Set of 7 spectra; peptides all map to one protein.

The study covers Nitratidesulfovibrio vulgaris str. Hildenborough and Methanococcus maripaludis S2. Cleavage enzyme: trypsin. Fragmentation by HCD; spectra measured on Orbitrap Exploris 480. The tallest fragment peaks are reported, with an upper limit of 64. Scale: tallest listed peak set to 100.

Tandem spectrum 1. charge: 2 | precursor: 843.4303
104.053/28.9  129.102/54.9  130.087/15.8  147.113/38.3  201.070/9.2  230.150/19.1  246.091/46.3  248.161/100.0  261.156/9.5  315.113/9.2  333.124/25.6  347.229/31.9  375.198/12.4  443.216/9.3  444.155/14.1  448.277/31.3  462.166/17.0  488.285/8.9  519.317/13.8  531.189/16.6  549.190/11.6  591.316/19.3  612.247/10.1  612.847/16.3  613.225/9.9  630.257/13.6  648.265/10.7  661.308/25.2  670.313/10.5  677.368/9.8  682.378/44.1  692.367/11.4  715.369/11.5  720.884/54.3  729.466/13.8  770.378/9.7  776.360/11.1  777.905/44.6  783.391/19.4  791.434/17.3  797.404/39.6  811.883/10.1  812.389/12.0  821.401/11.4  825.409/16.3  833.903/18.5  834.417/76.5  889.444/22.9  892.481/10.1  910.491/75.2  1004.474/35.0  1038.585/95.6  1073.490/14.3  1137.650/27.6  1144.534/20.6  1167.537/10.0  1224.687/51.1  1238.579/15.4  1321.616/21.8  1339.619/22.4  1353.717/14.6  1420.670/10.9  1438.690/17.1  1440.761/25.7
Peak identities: 147.113 (y(1)); 248.161 (y(2)); 347.229 (y(3)); 448.277 (y(4)); 519.317 (y(5)); 682.378 (y(6)); 797.404 (y(7)); 910.491 (y(8)); 1038.585 (y(9)); 1137.650 (y(10)); 1224.687 (y(11)); 612.847 (y(11)^2+); 1353.717 (y(12)); 677.368 (y(12)^2+); 1440.761 (y(13)); 720.884 (y(13)^2+); 777.905 (y(14)^2+); 246.091 (b(2)); 333.124 (b(3)); 462.166 (b(4)); 648.265 (b(6)); 776.360 (b(7)); 889.444 (b(8)); 1004.474 (b(9)); 1167.537 (b(10)); 1238.579 (b(11)); 1339.619 (b(12)); 670.313 (b(12)^2+); 1438.690 (b(13)); 770.378 (b(14)^2+); 129.102 (y(1)-H2O); 130.087 (y(1)-NH3); 230.150 (y(2)-H2O); 892.481 (y(8)-H2O); 315.113 (b(3)-H2O); 444.155 (b(4)-H2O); 531.189 (b(5)-H2O); 630.257 (b(6)-H2O); 1321.616 (b(12)-H2O); 661.308 (b(12)-H2O^2+); 1420.670 (b(13)-H2O); 834.417 (parent-H2O^2+); 104.053 (Imm-M)
Best hit: MNSESVKLDYATVTK (confidence 0.99)

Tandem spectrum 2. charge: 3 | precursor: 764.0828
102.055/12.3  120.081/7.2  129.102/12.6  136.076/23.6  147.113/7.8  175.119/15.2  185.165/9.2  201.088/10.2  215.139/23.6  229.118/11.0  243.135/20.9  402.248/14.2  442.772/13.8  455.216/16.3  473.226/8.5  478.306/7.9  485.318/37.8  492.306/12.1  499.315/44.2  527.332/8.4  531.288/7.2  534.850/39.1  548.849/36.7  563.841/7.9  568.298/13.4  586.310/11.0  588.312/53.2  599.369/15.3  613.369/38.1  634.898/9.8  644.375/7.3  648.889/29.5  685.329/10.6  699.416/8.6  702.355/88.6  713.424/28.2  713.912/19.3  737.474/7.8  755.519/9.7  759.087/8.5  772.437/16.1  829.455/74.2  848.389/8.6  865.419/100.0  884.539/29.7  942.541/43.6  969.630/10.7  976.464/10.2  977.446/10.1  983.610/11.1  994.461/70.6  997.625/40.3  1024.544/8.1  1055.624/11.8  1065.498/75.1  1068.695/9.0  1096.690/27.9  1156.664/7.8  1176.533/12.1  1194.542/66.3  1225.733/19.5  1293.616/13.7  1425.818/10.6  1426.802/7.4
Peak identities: 175.119 (y(1)); 402.248 (y(3)); 531.288 (y(4)); 588.312 (y(5)); 702.355 (y(6)); 865.419 (y(7)); 994.461 (y(8)); 1065.498 (y(9)); 1194.542 (y(10)); 1293.616 (y(11)); 1024.544 (y(17)^2+); 243.135 (b(2)); 527.332 (b(4)); 737.474 (b(6)); 884.539 (b(7)); 442.772 (b(7)^2+); 997.625 (b(8)); 499.315 (b(8)^2+); 1096.690 (b(9)); 548.849 (b(9)^2+); 1225.733 (b(10)); 613.369 (b(10)^2+); 648.889 (b(11)^2+); 1425.818 (b(12)); 685.329 (y(6)-NH3); 848.389 (y(7)-NH3); 1176.533 (y(10)-H2O); 215.139 (a(2)); 969.630 (a(8)); 1068.695 (a(9)); 201.088 (int(EA)); 229.118 (int(VE)); 102.055 (Imm-E); 120.081 (Imm-F); 136.076 (Imm-Y)
Best hit: IEKRPLFLVEAEYNGENLR (confidence 0.99)

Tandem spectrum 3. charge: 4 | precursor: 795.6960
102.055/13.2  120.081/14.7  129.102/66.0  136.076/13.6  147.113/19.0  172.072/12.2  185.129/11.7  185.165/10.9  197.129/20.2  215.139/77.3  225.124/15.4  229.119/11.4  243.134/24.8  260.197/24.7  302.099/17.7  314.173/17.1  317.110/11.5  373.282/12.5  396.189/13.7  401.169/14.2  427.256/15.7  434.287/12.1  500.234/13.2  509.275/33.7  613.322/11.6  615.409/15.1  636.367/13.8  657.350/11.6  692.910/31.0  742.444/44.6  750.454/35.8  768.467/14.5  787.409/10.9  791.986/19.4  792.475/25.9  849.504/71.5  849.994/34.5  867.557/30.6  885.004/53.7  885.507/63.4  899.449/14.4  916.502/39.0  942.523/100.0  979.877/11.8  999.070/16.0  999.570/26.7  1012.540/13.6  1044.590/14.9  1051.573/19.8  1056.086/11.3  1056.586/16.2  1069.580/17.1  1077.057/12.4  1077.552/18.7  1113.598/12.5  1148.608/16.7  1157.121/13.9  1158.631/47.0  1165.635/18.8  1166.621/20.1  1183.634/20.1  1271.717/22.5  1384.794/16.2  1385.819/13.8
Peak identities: 147.113 (y(1)); 260.197 (y(2)); 373.282 (y(3)); 615.409 (y(5)); 916.502 (y(8)); 1044.590 (y(9)); 1158.631 (y(10)); 1271.717 (y(11)); 636.367 (y(11)^2+); 1384.794 (y(12)); 692.910 (y(12)^2+); 742.444 (y(13)^2+); 791.986 (y(14)^2+); 885.004 (y(16)^2+); 942.523 (y(17)^2+); 999.070 (y(18)^2+); 1056.086 (y(19)^2+); 1113.598 (y(20)^2+); 1157.121 (y(21)^2+); 979.877 (y(27)^3+); 243.134 (b(2)); 768.467 (b(7)); 1069.580 (b(10)); 1183.634 (b(11)); 129.102 (y(1)-H2O); 1148.608 (y(21)-NH3^2+); 225.124 (b(2)-H2O); 396.189 (b(4)-H2O); 509.275 (b(5)-H2O); 750.454 (b(7)-H2O); 1051.573 (b(10)-H2O); 1165.635 (b(11)-H2O); 1166.621 (b(11)-NH3); 102.055 (a(1)); 215.139 (a(2)); 172.072 (int(GN)); 229.119 (int(LD)); 302.099 (int(DAD)); 314.173 (int(DVV)); 317.110 (int(SDN)); 401.169 (int(DADV)); 427.256 (int(DVVL)); 885.507 (y(16)^2+ isotope); 999.570 (y(18)^2+ isotope); 1056.586 (y(19)^2+ isotope)
Best hit: ELGNIKIVSDNLDADVVLINKGEDLEILK (confidence 0.99)

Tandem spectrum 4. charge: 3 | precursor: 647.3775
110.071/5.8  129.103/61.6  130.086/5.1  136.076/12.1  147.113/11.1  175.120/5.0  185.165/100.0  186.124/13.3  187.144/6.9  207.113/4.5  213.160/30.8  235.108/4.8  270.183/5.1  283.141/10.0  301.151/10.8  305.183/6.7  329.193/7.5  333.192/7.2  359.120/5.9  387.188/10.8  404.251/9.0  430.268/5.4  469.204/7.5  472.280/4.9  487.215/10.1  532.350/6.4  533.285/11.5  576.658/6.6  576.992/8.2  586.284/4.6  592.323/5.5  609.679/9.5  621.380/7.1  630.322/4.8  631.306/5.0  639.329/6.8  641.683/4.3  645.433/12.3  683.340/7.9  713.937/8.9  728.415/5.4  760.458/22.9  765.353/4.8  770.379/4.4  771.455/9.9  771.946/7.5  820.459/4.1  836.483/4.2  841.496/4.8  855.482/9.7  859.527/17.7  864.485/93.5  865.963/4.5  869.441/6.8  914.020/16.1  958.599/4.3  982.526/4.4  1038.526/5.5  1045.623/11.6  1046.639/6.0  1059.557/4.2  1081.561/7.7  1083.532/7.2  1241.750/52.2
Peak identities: 147.113 (y(1)); 305.183 (y(3)); 404.251 (y(4)); 532.350 (y(5)); 645.433 (y(6)); 760.458 (y(7)); 859.527 (y(8)); 430.268 (y(8)^2+); 958.599 (y(9)); 1045.623 (y(10)); 1241.750 (y(12)); 621.380 (y(12)^2+); 713.937 (y(14)^2+); 771.455 (y(15)^2+); 864.485 (y(17)^2+); 576.658 (y(17)^3+); 914.020 (y(18)^2+); 609.679 (y(18)^3+); 213.160 (b(2)); 270.183 (b(3)); 982.526 (b(10)); 129.103 (y(1)-H2O); 130.086 (y(1)-NH3); 855.482 (y(17)-H2O^2+); 185.165 (a(2)); 186.124 (int(GK)); 301.151 (int(DGK)); 359.120 (int(GEDG)); 576.992 (y(17)^3+ isotope)
Best hit: LVGEDGKPVSVVDLKVGTK (confidence 0.99)

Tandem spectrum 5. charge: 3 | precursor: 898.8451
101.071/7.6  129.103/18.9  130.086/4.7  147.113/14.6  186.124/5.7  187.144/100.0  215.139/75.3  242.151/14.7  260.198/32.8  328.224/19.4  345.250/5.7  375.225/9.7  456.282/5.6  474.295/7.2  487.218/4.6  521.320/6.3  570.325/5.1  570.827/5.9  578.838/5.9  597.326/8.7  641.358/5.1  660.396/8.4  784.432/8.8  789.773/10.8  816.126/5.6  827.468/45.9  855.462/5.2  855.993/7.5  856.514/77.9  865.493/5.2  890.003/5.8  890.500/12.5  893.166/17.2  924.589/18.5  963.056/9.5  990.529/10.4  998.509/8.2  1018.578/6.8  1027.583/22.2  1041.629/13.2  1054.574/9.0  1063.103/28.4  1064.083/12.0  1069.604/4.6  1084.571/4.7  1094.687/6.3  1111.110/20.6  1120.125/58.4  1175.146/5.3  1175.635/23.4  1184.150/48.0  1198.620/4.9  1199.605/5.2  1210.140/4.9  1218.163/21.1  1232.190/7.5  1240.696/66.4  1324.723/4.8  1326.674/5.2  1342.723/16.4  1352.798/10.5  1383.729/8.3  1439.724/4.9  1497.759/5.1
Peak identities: 147.113 (y(1)); 260.198 (y(2)); 375.225 (y(3)); 474.295 (y(4)); 660.396 (y(6)); 856.514 (y(8)); 1041.629 (y(10)); 521.320 (y(10)^2+); 578.838 (y(11)^2+); 1342.723 (y(13)); 855.993 (y(16)^2+); 963.056 (y(18)^2+); 1027.583 (y(19)^2+); 1063.103 (y(20)^2+); 1120.125 (y(21)^2+); 1184.150 (y(22)^2+); 789.773 (y(22)^3+); 1240.696 (y(23)^2+); 827.468 (y(23)^3+); 215.139 (b(2)); 328.224 (b(3)); 456.282 (b(4)); 570.325 (b(5)); 641.358 (b(6)); 570.827 (b(10)^2+); 1352.798 (b(12)); 1111.110 (b(21)^2+); 1218.163 (b(23)^2+); 129.103 (y(1)-H2O); 130.086 (y(1)-NH3); 1324.723 (y(13)-H2O); 1018.578 (y(19)-H2O^2+); 1054.574 (y(20)-NH3^2+); 1175.146 (y(22)-H2O^2+); 1175.635 (y(22)-NH3^2+); 1232.190 (y(23)-NH3^2+); 187.144 (a(2)); 893.166 (parent-NH3^3+); 186.124 (int(GK)); 242.151 (int(LQ)); 597.326 (int(PVSVVD)); 101.071 (Imm-Q)
Best hit: TILQNAETIRLVGEDGKPVSVVDLK (confidence 0.99)

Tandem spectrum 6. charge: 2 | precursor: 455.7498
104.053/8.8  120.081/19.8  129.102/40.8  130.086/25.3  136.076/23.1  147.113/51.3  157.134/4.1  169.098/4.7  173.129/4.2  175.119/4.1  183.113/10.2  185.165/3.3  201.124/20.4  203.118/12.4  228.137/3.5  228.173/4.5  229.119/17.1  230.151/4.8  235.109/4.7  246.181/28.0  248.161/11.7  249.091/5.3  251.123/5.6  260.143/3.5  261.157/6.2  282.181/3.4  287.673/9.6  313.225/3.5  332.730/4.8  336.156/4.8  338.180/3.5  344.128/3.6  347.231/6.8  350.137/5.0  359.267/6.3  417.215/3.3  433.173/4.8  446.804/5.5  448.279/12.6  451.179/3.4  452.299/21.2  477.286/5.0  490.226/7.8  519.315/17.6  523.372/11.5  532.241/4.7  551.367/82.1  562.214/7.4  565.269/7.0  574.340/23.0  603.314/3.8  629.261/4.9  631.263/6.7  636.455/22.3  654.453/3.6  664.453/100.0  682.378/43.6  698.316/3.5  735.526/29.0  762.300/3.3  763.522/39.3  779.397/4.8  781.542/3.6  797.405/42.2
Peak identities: 147.113 (y(1)); 248.161 (y(2)); 347.231 (y(3)); 448.279 (y(4)); 519.315 (y(5)); 682.378 (y(6)); 797.405 (y(7)); 229.119 (b(2)); 129.102 (y(1)-H2O); 130.086 (y(1)-NH3); 230.151 (y(2)-H2O); 779.397 (y(7)-H2O); 201.124 (a(2)); 336.156 (int(YAT)); 350.137 (int(DYA)); 136.076 (Imm-Y)
Best hit: LDYATVTK (confidence 0.99)

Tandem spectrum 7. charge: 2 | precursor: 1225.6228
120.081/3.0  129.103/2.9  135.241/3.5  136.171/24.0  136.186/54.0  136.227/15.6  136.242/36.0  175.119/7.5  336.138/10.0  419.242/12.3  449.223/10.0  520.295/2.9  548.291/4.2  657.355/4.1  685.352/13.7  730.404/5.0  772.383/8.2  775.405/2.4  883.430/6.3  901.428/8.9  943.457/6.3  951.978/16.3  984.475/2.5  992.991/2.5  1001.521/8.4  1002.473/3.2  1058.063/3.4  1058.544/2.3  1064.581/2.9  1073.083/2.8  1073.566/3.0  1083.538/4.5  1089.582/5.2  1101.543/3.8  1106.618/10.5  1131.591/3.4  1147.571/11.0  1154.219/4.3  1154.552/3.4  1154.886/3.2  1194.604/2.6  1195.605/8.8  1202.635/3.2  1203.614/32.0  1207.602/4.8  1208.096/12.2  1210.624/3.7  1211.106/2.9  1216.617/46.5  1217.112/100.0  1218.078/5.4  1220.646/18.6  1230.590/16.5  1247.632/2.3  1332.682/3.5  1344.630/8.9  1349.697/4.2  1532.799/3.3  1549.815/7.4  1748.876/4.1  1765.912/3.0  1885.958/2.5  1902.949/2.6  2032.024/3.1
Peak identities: 175.119 (y(1)); 419.242 (y(3)); 1106.618 (y(9)); 1220.646 (y(10)); 1349.697 (y(11)); 1549.815 (y(13)); 775.405 (y(13)^2+); 1902.949 (y(16)); 951.978 (y(16)^2+); 1001.521 (y(17)^2+); 1058.063 (y(18)^2+); 1131.591 (y(19)^2+); 336.138 (b(3)); 449.223 (b(4)); 548.291 (b(5)); 685.352 (b(6)); 772.383 (b(7)); 901.428 (b(8)); 1002.473 (b(9)); 1101.543 (b(10)); 1230.590 (b(11)); 1344.630 (b(12)); 2032.024 (b(18)); 730.404 (y(6)-NH3); 1089.582 (y(9)-NH3); 1202.635 (y(10)-H2O); 1332.682 (y(11)-NH3); 1532.799 (y(13)-NH3); 1748.876 (y(15)-NH3); 943.457 (y(16)-NH3^2+); 992.991 (y(17)-NH3^2+); 984.475 (b(9)-H2O); 1083.538 (b(10)-H2O); 520.295 (a(5)); 657.355 (a(6)); 1216.617 (parent-H2O^2+); 1217.112 (parent-NH3^2+); 120.081 (Imm-F)
Best hit: GMFLVHSETVENPYVATRPFR (confidence 0.99)

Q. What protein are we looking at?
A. 3-dehydroquinate synthase (aroB', Q6M1B0, Methanococcus maripaludis).

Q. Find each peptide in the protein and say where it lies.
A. ELGNIKIVSDNLDADVVLINKGEDLEILK (43-71), MNSESVKLDYATVTK (177-191), LDYATVTK (184-191), GMFLVHSETVENPYVATRPFR (223-243), IEKRPLFLVEAEYNGENLR (291-309), TILQNAETIRLVGEDGKPVSVVDLK (310-334), LVGEDGKPVSVVDLKVGTK (320-338).

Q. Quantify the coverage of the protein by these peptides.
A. Covered: 113 of 361 residues = 31%.